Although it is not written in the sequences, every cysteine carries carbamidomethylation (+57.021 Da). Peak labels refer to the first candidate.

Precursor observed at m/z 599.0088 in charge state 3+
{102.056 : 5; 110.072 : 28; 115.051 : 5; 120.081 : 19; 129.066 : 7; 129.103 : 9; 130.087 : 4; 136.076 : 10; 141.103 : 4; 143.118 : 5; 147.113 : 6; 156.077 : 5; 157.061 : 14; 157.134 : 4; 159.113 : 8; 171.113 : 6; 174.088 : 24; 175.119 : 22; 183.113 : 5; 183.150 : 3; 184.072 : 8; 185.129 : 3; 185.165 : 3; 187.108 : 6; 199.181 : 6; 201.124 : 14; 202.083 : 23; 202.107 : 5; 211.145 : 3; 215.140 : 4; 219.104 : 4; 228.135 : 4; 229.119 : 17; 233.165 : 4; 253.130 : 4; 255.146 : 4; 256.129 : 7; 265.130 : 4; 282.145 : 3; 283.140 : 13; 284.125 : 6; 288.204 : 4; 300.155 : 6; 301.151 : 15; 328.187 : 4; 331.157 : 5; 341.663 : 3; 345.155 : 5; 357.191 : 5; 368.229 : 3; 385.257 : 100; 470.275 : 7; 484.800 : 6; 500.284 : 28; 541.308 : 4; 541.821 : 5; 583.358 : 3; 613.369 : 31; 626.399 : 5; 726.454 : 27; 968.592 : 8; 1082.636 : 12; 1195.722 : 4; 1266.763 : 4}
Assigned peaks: {"175.119": "y1", "288.204": "y2", "385.257": "y3", "500.284": "y4", "613.369": "y5", "726.454": "y6", "968.592": "y7", "484.800": "y7 2+", "1082.636": "y8", "541.821": "y8 2+", "1195.722": "y9", "1266.763": "y10", "202.083": "b2", "301.151": "b3", "368.229": "y3-NH3", "184.072": "b2-H2O", "283.140": "b3-H2O", "284.125": "b3-NH3", "174.088": "a2", "143.118": "internal VA-CO", "157.134": "internal AL-CO", "159.113": "internal SV-CO", "171.113": "internal VA", "183.150": "internal PI-CO", "185.129": "internal AL", "187.108": "internal SV", "201.124": "internal VE-CO", "211.145": "internal PI", "228.135": "internal LN", "229.119": "internal VE", "282.145": "internal EVA-H2O", "300.155": "internal EVA", "328.187": "internal VEV", "357.191": "internal NK[GG]", "470.275": "internal LNK[GG]", "541.308": "internal ALNK[GG]", "583.358": "internal LNK[GG]L", "102.056": "Imm-E"}
Shortlist:
1. NSVEVALNK[GG]LLDPIR | 99%
PTMs: a diglycine remnant of ubiquitin on K9 | Formula: C78H135N23O25 | Intensity explained: 72% | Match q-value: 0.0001 | Protein's organism: Homo sapiens | Precursor neutral mass: 1794.005 Da | Residues the ladder does not order: N1-S2, E4-V5

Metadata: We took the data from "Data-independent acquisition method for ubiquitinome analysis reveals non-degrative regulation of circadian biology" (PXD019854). The origin of the sample is Homo sapiens. Conditions of this sample: strain: U2OS; material: cells; treatment: MG132 (proteasome inhibitor); dose: 10 µM; time: 4 h; medium: DMEM with 10% fetal bovine serum; extract: diGly (K-ε-GG) antibody enrichment; fraction: pool P1. Proteolysis: trypsin. MS/MS on Q Exactive, fragmentation by HCD.